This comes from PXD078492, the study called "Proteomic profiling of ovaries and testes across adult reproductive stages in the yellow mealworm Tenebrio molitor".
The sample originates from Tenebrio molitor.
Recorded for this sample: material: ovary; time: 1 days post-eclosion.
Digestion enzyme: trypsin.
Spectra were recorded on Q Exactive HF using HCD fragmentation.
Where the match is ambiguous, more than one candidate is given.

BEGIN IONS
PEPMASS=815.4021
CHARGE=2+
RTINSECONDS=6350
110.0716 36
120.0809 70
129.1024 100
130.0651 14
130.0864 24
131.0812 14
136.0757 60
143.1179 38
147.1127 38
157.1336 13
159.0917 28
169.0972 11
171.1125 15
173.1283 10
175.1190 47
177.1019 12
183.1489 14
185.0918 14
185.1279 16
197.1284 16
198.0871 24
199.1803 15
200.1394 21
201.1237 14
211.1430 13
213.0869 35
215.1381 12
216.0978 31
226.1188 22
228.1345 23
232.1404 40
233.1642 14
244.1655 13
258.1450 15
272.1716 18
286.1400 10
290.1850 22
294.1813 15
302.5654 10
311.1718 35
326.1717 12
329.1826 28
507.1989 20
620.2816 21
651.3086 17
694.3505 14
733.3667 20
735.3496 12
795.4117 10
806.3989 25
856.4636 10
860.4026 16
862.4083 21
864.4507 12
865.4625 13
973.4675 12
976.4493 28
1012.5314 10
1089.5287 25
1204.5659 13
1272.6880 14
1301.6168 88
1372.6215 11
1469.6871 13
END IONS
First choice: QSLPDLNELIC[Carbamidomethyl]DGR 99%
Calculated monoisotopic mass: 1628.7828 Da
Error: +4.2 ppm
Explained intensity: 34%
Cleavages seen: 11 of 13
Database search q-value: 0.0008
Protein: Delta(24)-sterol reductase (GEV33_004047, A0A8J6HQ33)
Protein positions: 2454-2467
Organism: Tenebrio molitor
Measured neutral mass: 1628.790 Da
Labelled peaks: 175.1190 (y1); 198.0871 (b2-H2O); 216.0978 (b2); 232.1404 (y2); 311.1718 (b3-H2O); 326.1717 (int LPD); 329.1826 (b3); 507.1989 (y4); 620.2816 (y5); 651.3086 (y11 2+); 733.3667 (y6); 806.3989 (precursor-H2O 2+); 862.4083 (y7); 976.4493 (y8); 1089.5287 (y9); 1204.5659 (y10); 1301.6168 (y11)